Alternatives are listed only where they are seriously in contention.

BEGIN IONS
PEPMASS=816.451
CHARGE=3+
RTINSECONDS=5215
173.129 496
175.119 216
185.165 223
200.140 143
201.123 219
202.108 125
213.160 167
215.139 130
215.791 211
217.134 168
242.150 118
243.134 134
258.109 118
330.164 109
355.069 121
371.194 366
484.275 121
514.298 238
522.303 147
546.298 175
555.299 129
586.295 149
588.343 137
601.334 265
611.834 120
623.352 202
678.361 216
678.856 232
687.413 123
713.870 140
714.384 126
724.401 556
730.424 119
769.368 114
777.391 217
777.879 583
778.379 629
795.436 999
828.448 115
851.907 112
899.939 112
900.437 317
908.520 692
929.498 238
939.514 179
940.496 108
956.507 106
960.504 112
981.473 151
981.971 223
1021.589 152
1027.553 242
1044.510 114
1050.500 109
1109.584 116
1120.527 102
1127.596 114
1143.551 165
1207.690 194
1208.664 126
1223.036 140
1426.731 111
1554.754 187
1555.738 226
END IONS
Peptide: VIAKPAETESTLDALLATTFVTR (0.99)
Backbone bonds with an ion: 11 of 22 | From protein: Elongation factor 3 (Esi_0084_0061, D7G7M2) | Organism: Ectocarpus siliculosus | Observed mass: 2446.331 Da
Fragment annotation: [(795.436, "y7"), (908.520, "y8"), (724.401, "y6"), (678.856, "b13++ M+1"), (185.165, "a2"), (678.361, "b13++"), (175.119, "y1"), (623.352, "y5"), (939.514, "b9"), (213.160, "b2"), (522.303, "y4"), (713.870, "b14++"), (555.299, "b11-H2O++"), (611.834, "b12-H2O++"), (1109.584, "b11-H2O"), (1127.596, "b11"), (1426.731, "b14"), (330.164, "internal-TLD")]

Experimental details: Taxon: Ectocarpus siliculosus. Experimental condition: strain: Ec32; material: histones from isolated nuclei; extract: acid-extracted histones, SDS-PAGE gel band, protease digest. The digest was prepared with trypsin. Spectra were acquired by HCD fragmentation; the instrument was Q Exactive HF-X.